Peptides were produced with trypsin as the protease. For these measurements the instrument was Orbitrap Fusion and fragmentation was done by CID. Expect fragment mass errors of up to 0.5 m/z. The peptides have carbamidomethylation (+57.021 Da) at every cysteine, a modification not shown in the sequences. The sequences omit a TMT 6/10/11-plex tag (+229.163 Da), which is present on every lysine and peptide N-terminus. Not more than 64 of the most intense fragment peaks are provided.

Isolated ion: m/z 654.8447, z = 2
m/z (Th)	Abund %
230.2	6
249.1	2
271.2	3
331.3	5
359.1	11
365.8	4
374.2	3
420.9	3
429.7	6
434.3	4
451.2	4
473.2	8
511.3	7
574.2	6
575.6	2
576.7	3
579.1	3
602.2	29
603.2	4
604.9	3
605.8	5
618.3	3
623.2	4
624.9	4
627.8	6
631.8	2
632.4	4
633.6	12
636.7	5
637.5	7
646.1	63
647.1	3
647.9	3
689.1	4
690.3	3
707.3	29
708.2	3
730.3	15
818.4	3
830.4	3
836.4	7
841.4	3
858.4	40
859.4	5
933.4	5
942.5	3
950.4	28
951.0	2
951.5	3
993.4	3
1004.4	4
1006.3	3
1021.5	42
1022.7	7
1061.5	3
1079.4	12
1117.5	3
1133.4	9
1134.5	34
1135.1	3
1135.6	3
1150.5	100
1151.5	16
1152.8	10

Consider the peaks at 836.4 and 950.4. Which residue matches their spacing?
The gap comes to 114.0. The residue that fits is asparagine (N), residue mass 114.0.

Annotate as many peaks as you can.
ion	m/z
y3	451.2
y5	707.3
y6	836.4
y7	950.4
b1	359.1
b2	473.2
b3	602.2
b4	730.3
b5	858.4
b6	1021.5
b7	1134.5
y2-17	271.2
y6-18	818.4
y7-17	933.4
b5-17	841.4
b6-17	1004.4
b7-17	1117.5
a3	574.2
a5	830.4
a6	993.4
parent-18^2+	646.1
b3 iso1	603.2
y5 iso1	708.2
b5 iso1	859.4
b6 iso1	1022.7

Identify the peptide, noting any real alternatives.
ENEQQYIR (confident, 99%)

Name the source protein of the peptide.
Protein HflK (hflK, P0ABC8), residues 259 to 266.

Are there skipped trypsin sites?
No missed cleavages.